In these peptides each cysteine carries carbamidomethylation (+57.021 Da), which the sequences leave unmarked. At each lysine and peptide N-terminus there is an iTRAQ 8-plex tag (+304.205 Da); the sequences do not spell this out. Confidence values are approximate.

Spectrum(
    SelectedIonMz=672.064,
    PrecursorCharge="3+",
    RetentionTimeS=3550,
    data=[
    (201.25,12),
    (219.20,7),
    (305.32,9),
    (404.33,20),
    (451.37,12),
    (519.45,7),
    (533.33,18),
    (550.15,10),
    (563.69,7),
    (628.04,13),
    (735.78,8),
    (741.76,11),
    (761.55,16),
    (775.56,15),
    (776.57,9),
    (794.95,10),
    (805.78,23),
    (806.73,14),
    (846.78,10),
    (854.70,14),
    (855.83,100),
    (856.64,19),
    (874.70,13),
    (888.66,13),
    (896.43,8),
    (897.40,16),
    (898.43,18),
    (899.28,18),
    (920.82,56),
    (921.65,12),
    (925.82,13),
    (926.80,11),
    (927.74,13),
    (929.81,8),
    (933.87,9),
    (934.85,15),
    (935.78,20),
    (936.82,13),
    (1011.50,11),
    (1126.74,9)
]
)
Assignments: y3++ 219.20 | y4 550.15 | y7 1126.74 | y7++ 563.69 | y10++ 741.76 | b1 404.33 | b4 775.56 | b5 888.66 | b11++ 920.82 | b2 or y4-NH3 533.33 | b4 M+1 776.57
Shortlist: {"VEEILSGKLFDR": "99%"}
Mods: only the fixed ones | Matched intensity: 28% | Cleavages seen: 7 of 11 | From protein: Fatty acyl-CoA reductase 1 (Far1, Q66H50)

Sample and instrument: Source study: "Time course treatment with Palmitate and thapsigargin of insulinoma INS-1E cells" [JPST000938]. Sample organism: Rattus rattus. The sample: material: INS-1E insulinoma cells; strain: INS-1E. Enzymatic digestion was performed using trypsin. The mass spectrometer used was LTQ Orbitrap Velos, with CID as the fragmentation method. MS2 resolution: low (0.5 m/z tolerance).